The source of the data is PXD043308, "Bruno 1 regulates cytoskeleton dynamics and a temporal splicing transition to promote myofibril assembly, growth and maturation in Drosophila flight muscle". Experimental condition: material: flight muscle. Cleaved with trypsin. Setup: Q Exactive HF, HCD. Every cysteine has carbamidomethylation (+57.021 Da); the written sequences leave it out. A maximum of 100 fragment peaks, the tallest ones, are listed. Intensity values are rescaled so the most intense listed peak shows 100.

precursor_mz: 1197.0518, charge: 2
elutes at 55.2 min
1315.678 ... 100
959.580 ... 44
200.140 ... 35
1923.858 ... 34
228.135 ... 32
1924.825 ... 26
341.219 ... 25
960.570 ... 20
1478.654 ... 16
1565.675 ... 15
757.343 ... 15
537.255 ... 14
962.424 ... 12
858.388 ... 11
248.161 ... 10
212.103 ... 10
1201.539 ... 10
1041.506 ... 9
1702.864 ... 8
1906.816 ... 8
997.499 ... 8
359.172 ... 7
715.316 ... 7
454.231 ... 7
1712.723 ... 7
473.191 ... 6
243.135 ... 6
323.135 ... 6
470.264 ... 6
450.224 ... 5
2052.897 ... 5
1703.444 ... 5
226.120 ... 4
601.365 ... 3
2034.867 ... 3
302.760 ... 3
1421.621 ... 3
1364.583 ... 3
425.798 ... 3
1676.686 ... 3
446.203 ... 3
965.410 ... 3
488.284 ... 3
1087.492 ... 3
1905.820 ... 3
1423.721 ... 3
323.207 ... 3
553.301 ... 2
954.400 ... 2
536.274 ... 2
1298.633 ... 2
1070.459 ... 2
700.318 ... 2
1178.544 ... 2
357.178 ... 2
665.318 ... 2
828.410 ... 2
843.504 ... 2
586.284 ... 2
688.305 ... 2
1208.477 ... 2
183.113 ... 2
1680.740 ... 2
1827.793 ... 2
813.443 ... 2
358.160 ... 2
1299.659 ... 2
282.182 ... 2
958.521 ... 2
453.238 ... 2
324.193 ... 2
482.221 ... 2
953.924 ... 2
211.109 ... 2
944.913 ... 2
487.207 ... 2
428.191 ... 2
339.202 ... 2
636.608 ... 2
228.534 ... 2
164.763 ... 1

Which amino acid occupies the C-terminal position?
Lysine, K.

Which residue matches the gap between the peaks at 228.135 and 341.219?
Observed 113.084, residue mass 113.084, matched to leucine or isoleucine (L/I).

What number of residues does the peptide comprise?
Peptide length = 22 residues.

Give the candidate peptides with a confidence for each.
* NLIEPNFSGGYNQTTGYSSDTK, very strong, 99%

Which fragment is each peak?
a_2 = 200.14, y_18 = 1923.86, b_2 = 228.14, b_3 = 341.22, y_14 = 1478.65, y_15 = 1565.68, y_7 = 757.34, y_5 = 537.26, y_18²⁺ = 962.42, y_8 = 858.39, y_2 = 248.16, internal PN = 212.10, y_11 = 1201.54, y_18-NH3 = 1906.82, internal PNF = 359.17, internal IEPN = 454.23, y_16 = 1712.72, internal IE = 243.14, b_4 = 470.26, y_4 = 450.22, y_19 = 2052.90, y_19-H2O = 2034.87, y_13 = 1421.62, y_12 = 1364.58, internal PNFS = 446.20, y_10 = 1087.49, y_18-H2O = 1905.82, b_3-H2O = 323.21, y_10-NH3 = 1070.46, y_6 = 700.32, b_4-NH3 = 453.24, b_3-NH3 = 324.19, y_18-NH3²⁺ = 953.92, b_2-NH3 = 211.11